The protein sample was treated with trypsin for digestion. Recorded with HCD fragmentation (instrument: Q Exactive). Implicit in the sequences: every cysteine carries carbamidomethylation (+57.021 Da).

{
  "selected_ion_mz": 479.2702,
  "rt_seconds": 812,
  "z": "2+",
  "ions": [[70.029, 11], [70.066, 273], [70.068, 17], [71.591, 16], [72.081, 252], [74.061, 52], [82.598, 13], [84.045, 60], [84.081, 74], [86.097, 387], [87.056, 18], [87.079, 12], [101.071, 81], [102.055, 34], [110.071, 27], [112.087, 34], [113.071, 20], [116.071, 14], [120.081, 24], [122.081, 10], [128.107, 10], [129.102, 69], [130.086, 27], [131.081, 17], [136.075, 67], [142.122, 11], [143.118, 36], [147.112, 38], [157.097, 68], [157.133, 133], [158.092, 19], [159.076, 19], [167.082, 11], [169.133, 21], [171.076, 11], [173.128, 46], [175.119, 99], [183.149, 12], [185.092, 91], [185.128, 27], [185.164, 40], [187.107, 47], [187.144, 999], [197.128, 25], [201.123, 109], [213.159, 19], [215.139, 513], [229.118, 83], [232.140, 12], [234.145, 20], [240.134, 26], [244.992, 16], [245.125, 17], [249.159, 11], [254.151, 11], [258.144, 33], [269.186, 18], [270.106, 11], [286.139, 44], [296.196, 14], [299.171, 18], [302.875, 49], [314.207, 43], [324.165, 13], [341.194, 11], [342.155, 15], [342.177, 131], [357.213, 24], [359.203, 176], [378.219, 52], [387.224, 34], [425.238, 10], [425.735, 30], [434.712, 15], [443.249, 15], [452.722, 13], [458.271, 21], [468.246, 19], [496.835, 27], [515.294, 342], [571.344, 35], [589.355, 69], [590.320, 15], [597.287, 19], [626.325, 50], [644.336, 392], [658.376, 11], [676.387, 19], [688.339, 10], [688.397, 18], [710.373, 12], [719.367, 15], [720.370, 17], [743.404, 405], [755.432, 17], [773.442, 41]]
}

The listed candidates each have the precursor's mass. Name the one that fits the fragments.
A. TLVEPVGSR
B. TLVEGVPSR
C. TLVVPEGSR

Chosen: B (TLVEGVPSR). Matched b and y fragment ions: 7 for A, 9 for B and 5 for C.

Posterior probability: 99%
Annotated peaks:
| m/z | ion |
|---|---|
| 175.119 | y1 |
| 359.203 | y3 |
| 458.271 | y4 |
| 515.294 | y5 |
| 644.336 | y6 |
| 743.404 | y7 |
| 215.139 | b2 |
| 314.207 | b3 |
| 443.249 | b4 |
| 158.092 | y1-17 |
| 245.125 | y2-17 |
| 341.194 | y3-18 |
| 342.177 | y3-17 |
| 626.325 | y6-18 |
| 197.128 | b2-18 |
| 296.196 | b3-18 |
| 425.238 | b4-18 |
| 74.061 | a1 |
| 187.144 | a2 |
| 129.102 | internal-GV-28 |
| 157.097 | internal-GV |
| 167.082 | internal-PS-18 |
| 185.092 | internal-PS |
| 185.164 | internal-LV-28 |
| 201.123 | internal-VE-28 |
| 213.159 | internal-LV |
| 229.118 | internal-VE |
| 254.151 | internal-GVP |
| 286.139 | internal-VEG |
| 70.066 | immonium P |
| 72.081 | immonium V |
| 84.045 | immonium E-18 |
| 86.097 | immonium L/I |
| 102.055 | immonium E |
| 112.087 | immonium R-17 |